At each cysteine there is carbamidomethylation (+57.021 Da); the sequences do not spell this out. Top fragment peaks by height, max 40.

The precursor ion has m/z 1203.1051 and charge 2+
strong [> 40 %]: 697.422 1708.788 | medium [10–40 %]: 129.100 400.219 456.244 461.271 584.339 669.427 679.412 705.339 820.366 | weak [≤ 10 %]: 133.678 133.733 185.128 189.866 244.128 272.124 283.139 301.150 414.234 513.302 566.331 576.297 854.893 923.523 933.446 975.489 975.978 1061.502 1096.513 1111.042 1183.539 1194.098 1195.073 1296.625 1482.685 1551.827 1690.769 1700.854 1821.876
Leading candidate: IAVGDKIPEGELSYIDEDNSLK
Probability: 99%
Runners-up: none close
Elemental formula: C105H169N25O39; Mass error: -2.2 ppm; Share of listed intensity explained: 90%; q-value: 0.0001; Precursor neutral mass: 2404.196 Da; Order not shown by the fragments: I1-A2, G4-D5, P8-E9, G10-E11, N19-K22
Fragment ions: b7 697.422, y15 1708.788, b6 584.339, b7-18 679.412, y6 705.339, b5 456.244, y1-18 129.100, internal VGDK 400.219, a7 669.427, y7 820.366, y4 461.271, y16 1821.876, b2 185.128, parent-18(2+) 1194.098, y17(2+) 975.489, y13 1482.685, internal GDK 301.150, y10 1183.539, y8 933.446, y11 1296.625, y15-18 1690.769, y5 576.297, y9 1096.513, y15(2+) 854.893, internal GDKI 414.234, b6-18 566.331, y20(2+) 1111.042, y19(2+) 1061.502, internal VGD 272.124, b16 1700.854, b9 923.523, internal DK 244.128

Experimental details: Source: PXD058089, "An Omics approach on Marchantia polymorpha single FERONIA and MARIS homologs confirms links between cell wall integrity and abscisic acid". The origin of the sample is Marchantia polymorpha. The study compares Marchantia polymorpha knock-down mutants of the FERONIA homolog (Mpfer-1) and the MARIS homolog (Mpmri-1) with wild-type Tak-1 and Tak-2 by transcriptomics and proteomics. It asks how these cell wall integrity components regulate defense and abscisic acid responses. The sample: run type: fraction series; material: thallus with rhizoids; pooled conditions: Tak-1, Tak-2, Mpfer-1, Mpmri-1; extract: strong cation exchange fractionation; fraction: SCX fraction 7. Proteolytic enzyme: trypsin. MS2 spectra: HCD, acquired on Q Exactive Plus.